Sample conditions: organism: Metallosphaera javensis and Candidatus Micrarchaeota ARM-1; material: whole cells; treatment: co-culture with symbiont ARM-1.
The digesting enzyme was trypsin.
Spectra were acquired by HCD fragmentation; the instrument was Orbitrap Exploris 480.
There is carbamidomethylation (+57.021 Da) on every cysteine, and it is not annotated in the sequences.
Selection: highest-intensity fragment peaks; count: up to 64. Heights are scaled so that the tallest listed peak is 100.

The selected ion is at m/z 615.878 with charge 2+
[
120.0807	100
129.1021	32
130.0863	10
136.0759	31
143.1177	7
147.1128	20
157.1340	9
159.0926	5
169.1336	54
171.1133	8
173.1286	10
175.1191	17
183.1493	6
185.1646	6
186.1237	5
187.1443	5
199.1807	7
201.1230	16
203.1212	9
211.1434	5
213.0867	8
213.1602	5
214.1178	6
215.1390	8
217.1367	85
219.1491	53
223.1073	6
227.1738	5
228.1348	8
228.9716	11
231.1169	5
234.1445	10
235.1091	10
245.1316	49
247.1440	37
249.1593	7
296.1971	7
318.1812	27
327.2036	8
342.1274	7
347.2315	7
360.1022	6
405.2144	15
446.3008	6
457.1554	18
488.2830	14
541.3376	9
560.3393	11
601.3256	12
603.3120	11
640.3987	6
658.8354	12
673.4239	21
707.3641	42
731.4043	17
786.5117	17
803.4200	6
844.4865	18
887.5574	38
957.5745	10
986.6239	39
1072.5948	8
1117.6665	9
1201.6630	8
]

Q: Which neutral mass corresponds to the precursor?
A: It comes to 1229.741 Da, via (m/z − 1.00728) × 2.

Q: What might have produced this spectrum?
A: IMVTLLNVLSK, confident, 99%

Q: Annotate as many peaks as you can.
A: 217.1367 = a2, 245.1316 = b2, 986.6239 = y9, 887.5574 = y8, 129.1021 = y1-H2O, 673.4239 = y6, 147.1128 = y1, 786.5117 = y7, 560.3393 = y5, 130.0863 = y1-NH3, 234.1445 = y2, 1117.6665 = y10, 327.2036 = int. LNV, 347.2315 = y3, 446.3008 = y4

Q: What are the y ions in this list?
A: y1, y2, y3, y4, y5, y6, y7, y8, y9 and y10.

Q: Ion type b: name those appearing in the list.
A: b2.

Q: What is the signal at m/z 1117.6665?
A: At m/z 1117.6665 the ion is y10, which denotes the last 10 residues (MVTLLNVLSK), charge 1+.

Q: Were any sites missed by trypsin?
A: No.